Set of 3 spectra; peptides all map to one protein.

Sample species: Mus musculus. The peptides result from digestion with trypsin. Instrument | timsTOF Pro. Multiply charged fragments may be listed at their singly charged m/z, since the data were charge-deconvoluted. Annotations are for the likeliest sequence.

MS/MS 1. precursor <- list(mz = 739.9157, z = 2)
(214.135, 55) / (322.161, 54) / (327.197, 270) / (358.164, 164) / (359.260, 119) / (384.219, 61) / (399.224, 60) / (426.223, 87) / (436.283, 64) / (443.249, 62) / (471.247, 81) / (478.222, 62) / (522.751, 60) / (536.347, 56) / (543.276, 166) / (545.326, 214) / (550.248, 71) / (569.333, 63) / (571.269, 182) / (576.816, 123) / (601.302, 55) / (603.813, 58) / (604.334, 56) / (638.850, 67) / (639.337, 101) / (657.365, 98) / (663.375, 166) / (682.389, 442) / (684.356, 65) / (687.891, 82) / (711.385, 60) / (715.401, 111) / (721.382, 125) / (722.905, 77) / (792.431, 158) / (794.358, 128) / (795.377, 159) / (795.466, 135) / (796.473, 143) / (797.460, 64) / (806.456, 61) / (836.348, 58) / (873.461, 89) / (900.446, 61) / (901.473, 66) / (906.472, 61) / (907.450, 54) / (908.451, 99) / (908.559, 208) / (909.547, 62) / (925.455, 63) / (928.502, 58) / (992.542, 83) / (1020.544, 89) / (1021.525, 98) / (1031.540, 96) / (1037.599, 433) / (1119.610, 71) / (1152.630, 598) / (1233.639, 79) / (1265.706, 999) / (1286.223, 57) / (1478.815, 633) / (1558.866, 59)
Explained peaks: 359.260 y3 | 545.326 y5 | 682.389 y6 | 795.466 y7 | 908.559 y8 | 1037.599 y9 | 1152.630 y10 | 576.816 y10^2+ | 1265.706 y11 | 327.197 b3 | 571.269 b5 | 684.356 b6 | 1233.639 b11 | 543.276 a5 | 1478.815 parent | 399.224 internal-ADLV | 471.247 internal-LDEL
Plausible peptides:
- NVLDELLHADLVK [high, 99%]

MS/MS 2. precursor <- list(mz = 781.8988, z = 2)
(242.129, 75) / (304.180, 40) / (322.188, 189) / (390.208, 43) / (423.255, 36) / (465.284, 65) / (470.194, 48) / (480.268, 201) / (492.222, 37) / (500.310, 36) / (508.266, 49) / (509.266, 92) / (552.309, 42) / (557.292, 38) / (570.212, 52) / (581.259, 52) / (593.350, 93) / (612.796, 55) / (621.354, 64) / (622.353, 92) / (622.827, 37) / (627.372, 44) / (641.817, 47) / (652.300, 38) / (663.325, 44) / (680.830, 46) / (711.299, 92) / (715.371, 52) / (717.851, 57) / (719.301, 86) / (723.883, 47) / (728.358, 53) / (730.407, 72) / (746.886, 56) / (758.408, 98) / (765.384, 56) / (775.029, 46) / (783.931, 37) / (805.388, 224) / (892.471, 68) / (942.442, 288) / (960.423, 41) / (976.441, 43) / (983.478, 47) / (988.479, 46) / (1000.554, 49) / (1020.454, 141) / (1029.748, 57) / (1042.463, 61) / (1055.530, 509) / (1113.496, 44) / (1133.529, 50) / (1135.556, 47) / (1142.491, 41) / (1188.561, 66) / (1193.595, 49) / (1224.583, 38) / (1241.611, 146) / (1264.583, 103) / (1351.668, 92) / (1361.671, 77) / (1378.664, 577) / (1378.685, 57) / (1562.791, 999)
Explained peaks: 805.388 y6 | 942.442 y7 | 1055.530 y8 | 1241.611 y9 | 1378.664 y10 | 322.188 b3 | 508.266 b4 | 621.354 b5 | 758.408 b6 | 1224.583 y9-NH3 | 612.796 y9-NH3^2+ | 680.830 y10-H2O^2+ | 304.180 b3-H2O | 480.268 a4 | 1562.791 parent
Plausible peptides:
- ALHWLHELQMER [high, 99%]

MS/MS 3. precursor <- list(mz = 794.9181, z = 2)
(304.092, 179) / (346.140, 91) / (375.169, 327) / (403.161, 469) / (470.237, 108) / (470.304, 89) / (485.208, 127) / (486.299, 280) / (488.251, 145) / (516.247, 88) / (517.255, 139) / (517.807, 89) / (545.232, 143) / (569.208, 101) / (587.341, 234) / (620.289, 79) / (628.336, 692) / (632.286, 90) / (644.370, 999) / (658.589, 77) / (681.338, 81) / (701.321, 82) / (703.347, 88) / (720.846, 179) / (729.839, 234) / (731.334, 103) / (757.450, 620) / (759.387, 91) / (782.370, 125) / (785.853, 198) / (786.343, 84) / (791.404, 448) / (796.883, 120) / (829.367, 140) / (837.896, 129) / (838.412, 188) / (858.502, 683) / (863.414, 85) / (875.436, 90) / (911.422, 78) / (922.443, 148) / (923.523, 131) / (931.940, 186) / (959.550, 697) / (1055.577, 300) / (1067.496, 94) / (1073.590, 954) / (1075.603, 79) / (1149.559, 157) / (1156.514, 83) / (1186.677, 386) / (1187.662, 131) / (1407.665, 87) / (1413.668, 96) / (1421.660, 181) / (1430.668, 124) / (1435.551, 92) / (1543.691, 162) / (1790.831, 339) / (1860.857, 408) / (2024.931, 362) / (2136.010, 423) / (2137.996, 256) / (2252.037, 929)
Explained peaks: 486.299 y4 | 587.341 y5 | 644.370 y6 | 757.450 y7 | 858.502 y8 | 959.550 y9 | 1073.590 y10 | 1186.677 y11 | 304.092 b3 | 403.161 b4 | 516.247 b5 | 731.334 b7 | 1055.577 y10-H2O | 375.169 a4 | 488.251 a5 | 346.140 internal-MDV
Plausible peptides:
- GMDVINTTLGTPTIR [high, 99%]

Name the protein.
EF-hand domain-containing family member B (Efhb, Q8CDU5).

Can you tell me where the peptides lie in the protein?
GMDVINTTLGTPTIR (398-412), ALHWLHELQMER (484-495), NVLDELLHADLVK (836-848).

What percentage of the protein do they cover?
Coverage 5% (40/853 residues).